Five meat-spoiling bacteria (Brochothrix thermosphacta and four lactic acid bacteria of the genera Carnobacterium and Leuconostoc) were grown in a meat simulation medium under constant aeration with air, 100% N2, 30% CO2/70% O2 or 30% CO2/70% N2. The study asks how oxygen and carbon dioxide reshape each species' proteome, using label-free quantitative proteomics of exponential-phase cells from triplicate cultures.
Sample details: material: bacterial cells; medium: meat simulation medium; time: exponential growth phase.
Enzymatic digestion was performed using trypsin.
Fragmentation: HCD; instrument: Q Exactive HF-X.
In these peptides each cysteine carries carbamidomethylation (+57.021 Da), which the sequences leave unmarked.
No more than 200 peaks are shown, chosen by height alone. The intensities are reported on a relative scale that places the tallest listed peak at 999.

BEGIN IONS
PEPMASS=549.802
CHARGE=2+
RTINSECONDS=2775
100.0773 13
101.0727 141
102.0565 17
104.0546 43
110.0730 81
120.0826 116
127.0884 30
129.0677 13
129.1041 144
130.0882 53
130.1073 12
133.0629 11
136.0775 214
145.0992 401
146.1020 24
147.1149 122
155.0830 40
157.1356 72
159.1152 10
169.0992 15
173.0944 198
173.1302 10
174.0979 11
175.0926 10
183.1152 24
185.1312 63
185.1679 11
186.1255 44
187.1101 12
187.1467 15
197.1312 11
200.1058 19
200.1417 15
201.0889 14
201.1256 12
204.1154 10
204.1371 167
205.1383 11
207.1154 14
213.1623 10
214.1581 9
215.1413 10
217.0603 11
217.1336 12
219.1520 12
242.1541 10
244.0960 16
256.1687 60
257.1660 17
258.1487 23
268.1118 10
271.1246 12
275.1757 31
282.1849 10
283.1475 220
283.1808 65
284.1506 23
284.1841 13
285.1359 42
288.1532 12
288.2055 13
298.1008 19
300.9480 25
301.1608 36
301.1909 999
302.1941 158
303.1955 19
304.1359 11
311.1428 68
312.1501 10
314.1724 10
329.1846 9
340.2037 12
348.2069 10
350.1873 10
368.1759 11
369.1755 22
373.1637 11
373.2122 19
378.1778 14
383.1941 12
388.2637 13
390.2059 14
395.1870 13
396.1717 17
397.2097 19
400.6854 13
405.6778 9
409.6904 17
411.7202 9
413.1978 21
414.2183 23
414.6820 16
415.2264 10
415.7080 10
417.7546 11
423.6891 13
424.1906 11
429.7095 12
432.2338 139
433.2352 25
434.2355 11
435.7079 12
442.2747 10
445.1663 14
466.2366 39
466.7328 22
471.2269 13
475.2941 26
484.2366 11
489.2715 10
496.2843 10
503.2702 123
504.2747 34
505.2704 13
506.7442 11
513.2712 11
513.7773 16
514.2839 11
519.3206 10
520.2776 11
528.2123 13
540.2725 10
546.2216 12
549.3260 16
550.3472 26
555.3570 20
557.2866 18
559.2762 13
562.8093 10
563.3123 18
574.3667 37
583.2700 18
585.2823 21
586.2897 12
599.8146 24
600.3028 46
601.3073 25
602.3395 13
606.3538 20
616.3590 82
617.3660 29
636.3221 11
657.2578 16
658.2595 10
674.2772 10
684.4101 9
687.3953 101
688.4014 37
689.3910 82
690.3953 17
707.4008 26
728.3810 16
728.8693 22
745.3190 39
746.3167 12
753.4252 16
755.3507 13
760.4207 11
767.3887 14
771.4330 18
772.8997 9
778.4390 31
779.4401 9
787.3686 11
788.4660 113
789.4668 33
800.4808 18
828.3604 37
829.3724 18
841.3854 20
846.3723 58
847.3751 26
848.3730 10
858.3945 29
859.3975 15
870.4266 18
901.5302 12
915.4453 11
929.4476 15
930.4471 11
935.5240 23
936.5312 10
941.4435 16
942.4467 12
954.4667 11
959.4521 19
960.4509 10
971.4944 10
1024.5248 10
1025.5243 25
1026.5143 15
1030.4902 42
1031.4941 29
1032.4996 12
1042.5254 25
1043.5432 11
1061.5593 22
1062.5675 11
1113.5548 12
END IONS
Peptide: YFVDVSIQK, 0.99
PTMs: none | Molecular formula: C52H79N11O15 | Monoisotopic mass: 1097.5757 Da | Backbone bonds with an ion: 8 of 8 | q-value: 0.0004 | Observed mass: 1097.589 Da
Fragment matches:
  101.0727 Imm-Q
  120.0826 Imm-F
  129.1041 y1-H2O
  130.0882 y1-NH3
  130.1073 y1-H2O isotope
  136.0775 Imm-Y
  147.1149 y1
  257.1660 y2-H2O
  258.1487 y2-NH3
  275.1757 y2
  283.1475 a2
  284.1506 a2 isotope
  311.1428 b2
  329.1846 internal SIQ
  388.2637 y3
  415.2264 internal DVSI
  475.2941 y4
  574.3667 y5
  689.3910 y6
  690.3953 y6 isotope
  771.4330 y7-NH3
  788.4660 y7
  789.4668 y7 isotope
  935.5240 y8
  936.5312 y8 isotope